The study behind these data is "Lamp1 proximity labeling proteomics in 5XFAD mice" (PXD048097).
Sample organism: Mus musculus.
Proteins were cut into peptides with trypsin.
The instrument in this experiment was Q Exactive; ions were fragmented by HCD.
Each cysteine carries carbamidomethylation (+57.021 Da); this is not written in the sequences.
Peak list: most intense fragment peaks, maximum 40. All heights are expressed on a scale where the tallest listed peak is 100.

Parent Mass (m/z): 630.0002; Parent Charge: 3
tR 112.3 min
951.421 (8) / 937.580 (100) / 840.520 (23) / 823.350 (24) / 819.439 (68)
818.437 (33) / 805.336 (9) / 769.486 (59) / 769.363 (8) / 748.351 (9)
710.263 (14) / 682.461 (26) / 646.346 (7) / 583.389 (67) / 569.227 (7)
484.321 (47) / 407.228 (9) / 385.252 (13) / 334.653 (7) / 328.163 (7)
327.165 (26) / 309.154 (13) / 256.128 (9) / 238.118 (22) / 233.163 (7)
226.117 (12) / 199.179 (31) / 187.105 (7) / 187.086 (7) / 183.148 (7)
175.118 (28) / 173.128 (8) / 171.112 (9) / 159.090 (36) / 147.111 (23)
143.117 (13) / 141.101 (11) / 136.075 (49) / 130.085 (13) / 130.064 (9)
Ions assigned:
143.12 → GL-CO internal
171.11 → GL internal
175.12 → y1
187.11 → SV internal
226.12 → QP internal
238.12 → PAS-H2O internal
256.13 → PAS internal
385.25 → y3
484.32 → y4
583.39 → y5
682.46 → y6
710.26 → b7
769.49 → y7
805.34 → b8-H2O
823.35 → b8
840.52 → y8
937.58 → y9
951.42 → b9
Match: TSSM[+15.9949]TEGLQPASVVVLPR
Confidence: 0.99
Molecular formula: C80H138N22O28S
Monoisotopic mass: 1886.9772 Da
Error: +0.9 ppm
Bonds covered: 10 of 17
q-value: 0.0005
Taxon: Mus musculus